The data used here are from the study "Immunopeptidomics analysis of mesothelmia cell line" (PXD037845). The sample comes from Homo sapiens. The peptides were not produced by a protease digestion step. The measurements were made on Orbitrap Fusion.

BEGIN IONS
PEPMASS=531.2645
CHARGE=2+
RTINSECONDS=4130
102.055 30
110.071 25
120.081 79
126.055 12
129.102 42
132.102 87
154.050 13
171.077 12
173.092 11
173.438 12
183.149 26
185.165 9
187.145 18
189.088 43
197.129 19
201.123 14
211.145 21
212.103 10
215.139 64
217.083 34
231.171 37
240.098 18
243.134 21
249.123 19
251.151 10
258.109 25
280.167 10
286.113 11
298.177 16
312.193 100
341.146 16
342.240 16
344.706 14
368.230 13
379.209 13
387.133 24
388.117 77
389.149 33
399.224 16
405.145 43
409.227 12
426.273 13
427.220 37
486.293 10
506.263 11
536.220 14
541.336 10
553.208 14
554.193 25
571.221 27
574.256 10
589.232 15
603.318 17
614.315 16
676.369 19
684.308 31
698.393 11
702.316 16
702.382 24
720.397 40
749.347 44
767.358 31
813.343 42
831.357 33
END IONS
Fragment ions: y1 = 132.102 | y2 = 231.171 | b2 = 258.109 | b3 = 405.145 | b5 = 589.232 | b6 = 702.316 | b7 = 831.357 | b2-H2O = 240.098 | b3-CH4SO = 341.146 | b3-H2O = 387.133 | b3-NH3 = 388.117 | b5-H2O = 571.221 | b6-H2O = 684.308 | b7-CH4SO = 767.358 | b7-H2O = 813.343 | int PSL-H2O = 280.167 | int PSL = 298.177 | int PSLE = 427.220 | imm(E) = 102.055
Match: QEM(+15.99)PSLEVI (prob. 99%)
Mods: oxidation on M3
Elemental formula: C45H76N10O17S
Calculated monoisotopic mass: 1060.5111 Da
Precursor mass error: +3.2 ppm
Intensity explained: 38%
Bonds covered: 6 of 8
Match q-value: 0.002
Residues the ladder does not order: Q1-E2, P4-S5